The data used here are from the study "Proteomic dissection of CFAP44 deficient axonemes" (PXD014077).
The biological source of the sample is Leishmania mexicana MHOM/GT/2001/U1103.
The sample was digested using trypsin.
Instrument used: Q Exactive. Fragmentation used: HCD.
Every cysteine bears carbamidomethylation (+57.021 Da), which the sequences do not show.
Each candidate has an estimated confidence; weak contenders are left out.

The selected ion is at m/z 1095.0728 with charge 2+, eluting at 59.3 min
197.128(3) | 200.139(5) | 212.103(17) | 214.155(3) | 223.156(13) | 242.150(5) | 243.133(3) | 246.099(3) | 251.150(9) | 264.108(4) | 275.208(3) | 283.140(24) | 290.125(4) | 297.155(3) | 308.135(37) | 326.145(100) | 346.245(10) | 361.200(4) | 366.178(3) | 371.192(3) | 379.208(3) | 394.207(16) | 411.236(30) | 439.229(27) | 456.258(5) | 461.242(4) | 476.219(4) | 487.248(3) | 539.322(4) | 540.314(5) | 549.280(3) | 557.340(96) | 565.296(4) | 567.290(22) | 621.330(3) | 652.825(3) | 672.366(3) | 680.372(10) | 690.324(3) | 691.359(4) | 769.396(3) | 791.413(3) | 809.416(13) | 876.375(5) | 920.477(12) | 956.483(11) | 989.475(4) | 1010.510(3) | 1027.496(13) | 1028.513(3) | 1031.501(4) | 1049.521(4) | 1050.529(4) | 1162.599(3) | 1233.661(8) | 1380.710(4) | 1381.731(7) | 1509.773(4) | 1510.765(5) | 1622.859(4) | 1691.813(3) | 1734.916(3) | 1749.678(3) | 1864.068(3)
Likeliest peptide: TSHIQLEFAIETFDPNAKK
Est. probability: 90%
Mods: none | Elemental formula: C99H153N25O31 | Intensity explained: 81% | Backbone bonds with an ion: 13 of 18 | Protein match: Paraflagellar rod protein 2C (LMXM_16_1430, E9AQV6) | Position in protein: 542-560 | Organism: Leishmania mexicana | Order not fixed by the main ion series: T1-H3, T12-F13, P15-N16
Fragment ions: 200.14 [internal AK] | 212.10 [internal PN] | 214.16 [internal IQ-CO] | 223.16 [internal HI-CO] | 242.15 [internal IQ] | 243.13 [internal LE] | 251.15 [internal HI] | 275.21 [y2] | 283.14 [internal PNA] | 308.14 [b3-H2O] | 326.15 [b3] | 346.25 [y3] | 371.19 [internal QLE] | 379.21 [internal HIQ] | 411.24 [a4] | 439.23 [b4] | 461.24 [internal LEFA] | 540.31 [y5-NH3] | 549.28 [b5-H2O] | 557.34 [y5] | 567.29 [b5] | 672.37 [y6] | 680.37 [b6] | 791.41 [b7-H2O] | 809.42 [b7] | 920.48 [y8] | 956.48 [b8] | 1010.51 [b9-NH3] | 1031.50 [y9-H2O] | 1049.52 [y9] | 1050.53 [y9+i] | 1162.60 [y10] | 1233.66 [y11] | 1380.71 [y12] | 1509.77 [y13] | 1510.77 [y13+i] | 1622.86 [y14]